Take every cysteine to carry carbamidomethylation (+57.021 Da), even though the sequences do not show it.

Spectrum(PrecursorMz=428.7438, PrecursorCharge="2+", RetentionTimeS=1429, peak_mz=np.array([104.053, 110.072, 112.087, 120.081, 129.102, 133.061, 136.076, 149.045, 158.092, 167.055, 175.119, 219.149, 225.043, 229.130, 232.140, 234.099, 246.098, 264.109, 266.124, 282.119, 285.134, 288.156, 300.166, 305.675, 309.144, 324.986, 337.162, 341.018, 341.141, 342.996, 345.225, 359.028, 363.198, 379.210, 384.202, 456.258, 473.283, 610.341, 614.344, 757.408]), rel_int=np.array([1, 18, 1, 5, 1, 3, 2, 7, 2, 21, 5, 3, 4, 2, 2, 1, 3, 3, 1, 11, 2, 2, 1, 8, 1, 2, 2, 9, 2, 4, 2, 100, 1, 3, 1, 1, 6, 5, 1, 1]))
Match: VFHQLGR (99%)
Mods: none; Theoretical neutral mass: 855.4715 Da; Bond coverage: 6 of 6; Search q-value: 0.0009; Precursor neutral mass: 855.473 Da; Residues whose order the peaks leave open: none
Assignments: 110.072 [immonium H], 112.087 [immonium R-NH3], 120.081 [immonium F], 158.092 [y1-NH3], 175.119 [y1], 219.149 [a2], 232.140 [y2], 305.675 [y5^2], 345.225 [y3], 379.210 [y6^2], 384.202 [b3], 456.258 [y4-NH3], 473.283 [y4], 610.341 [y5], 757.408 [y6]

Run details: Peptides were produced with trypsin as the protease. Run on Q Exactive HF, fragmented with HCD.